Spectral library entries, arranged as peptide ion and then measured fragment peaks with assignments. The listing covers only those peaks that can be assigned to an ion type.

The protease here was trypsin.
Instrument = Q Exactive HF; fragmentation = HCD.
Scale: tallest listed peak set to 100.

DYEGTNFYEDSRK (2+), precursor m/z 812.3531
- 102.055 | 3.0 (imm E)
- 129.103 | 3.8 (y1-H2O)
- 136.076 | 18.1 (imm Y)
- 147.113 | 3.0 (y1)
- 159.076 | 2.8 (int(GT))
- 216.098 | 3.2 (int(TN))
- 251.103 | 100.0 (a2)
- 279.097 | 40.6 (b2)
- 293.113 | 5.6 (int(YE))
- 390.246 | 29.6 (y3)
- 408.140 | 13.6 (b3)
- 505.273 | 11.6 (y4)
- 548.200 | 3.8 (b5-H2O)
- 634.315 | 21.6 (y5)
- 797.379 | 33.4 (y6)
- 944.451 | 21.1 (y7)
- 1058.491 | 19.9 (y8)
- 1159.540 | 2.9 (y9)
- 1160.534 | 3.0 (y9 M+1)
- 1199.531 | 4.2 (y10-NH3)
- 1216.561 | 30.6 (y10)
- 1345.600 | 9.5 (y11)
Reliability: 0.99

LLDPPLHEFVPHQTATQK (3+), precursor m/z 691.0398
- 101.071 | 7.9 (imm Q)
- 110.072 | 17.6 (imm H)
- 120.081 | 9.0 (imm F)
- 129.103 | 27.4 (y1-H2O)
- 130.086 | 8.9 (y1-NH3)
- 147.113 | 18.7 (y1)
- 199.181 | 100.0 (a2)
- 227.175 | 36.4 (b2)
- 235.119 | 9.1 (int(PH))
- 257.161 | 5.7 (y2-H2O)
- 267.109 | 5.4 (int(HE))
- 275.171 | 8.3 (y2)
- 342.202 | 19.7 (b3)
- 376.219 | 9.9 (y3)
- 445.255 | 7.4 (int(PPLH))
- 447.257 | 5.5 (y4)
- 455.741 | 12.7 (y8++)
- 548.305 | 12.0 (y5)
- 574.298 | 6.8 (int(PPLHE))
- 577.306 | 29.3 (y15+++)
- 676.363 | 13.1 (y6)
- 721.367 | 12.8 (int(PPLHEF))
- 723.381 | 6.6 (int(PLHEFV))
- 816.930 | 8.2 (y14++)
- 856.444 | 7.2 (y15-H2O++)
- 865.456 | 41.9 (y15++)
- 910.473 | 38.1 (y8)
- 1156.607 | 5.4 (y10)
Reliability: 0.99